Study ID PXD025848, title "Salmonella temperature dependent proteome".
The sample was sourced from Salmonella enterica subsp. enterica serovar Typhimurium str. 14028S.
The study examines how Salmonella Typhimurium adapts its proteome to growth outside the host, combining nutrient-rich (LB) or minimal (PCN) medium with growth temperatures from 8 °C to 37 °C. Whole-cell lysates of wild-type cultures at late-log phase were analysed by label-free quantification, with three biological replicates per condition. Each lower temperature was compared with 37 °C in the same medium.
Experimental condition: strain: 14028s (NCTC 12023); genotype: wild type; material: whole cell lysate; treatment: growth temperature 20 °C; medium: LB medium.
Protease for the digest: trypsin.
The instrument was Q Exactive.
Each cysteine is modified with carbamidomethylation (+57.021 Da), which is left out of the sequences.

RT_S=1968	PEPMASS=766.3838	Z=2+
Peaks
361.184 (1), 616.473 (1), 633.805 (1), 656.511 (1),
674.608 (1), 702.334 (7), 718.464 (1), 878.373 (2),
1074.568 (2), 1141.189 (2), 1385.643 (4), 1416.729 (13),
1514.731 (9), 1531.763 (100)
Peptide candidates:
1. DARDQYEIRTHK (0.90)
PTMs: none
Molecular formula: C64H102N22O22
Theoretical neutral mass: 1530.7539 Da
Error: -0.6 ppm
Bond coverage: 4 of 11
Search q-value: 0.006
Measured neutral mass: 1530.753 Da
Stretches of unproven order: A2-D4, Q5-E7, I8-H11
Peak assignments: 1074.57 -> y8; 1416.73 -> y11 +ARD; 878.37 -> b7; 1385.64 -> b11; 1531.76 -> prec